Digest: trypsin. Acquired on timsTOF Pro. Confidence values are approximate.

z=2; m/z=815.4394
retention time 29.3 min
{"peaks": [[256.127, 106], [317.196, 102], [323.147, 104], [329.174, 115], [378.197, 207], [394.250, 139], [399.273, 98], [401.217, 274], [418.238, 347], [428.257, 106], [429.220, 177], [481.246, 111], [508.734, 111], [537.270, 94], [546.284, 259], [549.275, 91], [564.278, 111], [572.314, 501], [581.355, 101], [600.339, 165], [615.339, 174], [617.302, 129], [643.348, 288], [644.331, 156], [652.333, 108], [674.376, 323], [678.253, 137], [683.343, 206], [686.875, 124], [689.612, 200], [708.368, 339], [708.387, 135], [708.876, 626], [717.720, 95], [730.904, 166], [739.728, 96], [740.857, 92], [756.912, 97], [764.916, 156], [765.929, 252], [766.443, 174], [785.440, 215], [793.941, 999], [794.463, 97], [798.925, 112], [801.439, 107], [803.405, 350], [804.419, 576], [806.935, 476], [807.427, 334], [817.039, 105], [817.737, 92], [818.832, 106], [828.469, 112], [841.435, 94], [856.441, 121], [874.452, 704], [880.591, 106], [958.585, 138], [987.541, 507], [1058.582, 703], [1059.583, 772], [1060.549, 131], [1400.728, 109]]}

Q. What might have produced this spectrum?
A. TLWK[Carbamyl]ALAEKPASSGK
Reliability: 90%

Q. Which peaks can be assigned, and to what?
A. 1059.583 (y11 M+1), 874.452 (y9), 1058.582 (y11), 987.541 (y10), 572.314 (b4), 806.935 (precursor-NH3^2), 803.405 (y8), 674.376 (y7), 643.348 (b5), 401.217 (b3), 546.284 (y6), 378.197 (y4), 429.220 (y9-NH3^2), 615.339 (y12^2), 764.916 (y14^2), 708.387 (y13^2), 856.441 (y9-H2O), 329.174 (y7-NH3^2), 256.127 (internal PAS)

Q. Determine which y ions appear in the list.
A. y4, y6, y7, y8, y9, y10, y11, y12, y13 and y14.

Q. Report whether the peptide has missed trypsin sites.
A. None were missed.

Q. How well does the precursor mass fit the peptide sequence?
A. The calculated m/z equals 815.4516; accordingly, the error equals -14.9 ppm.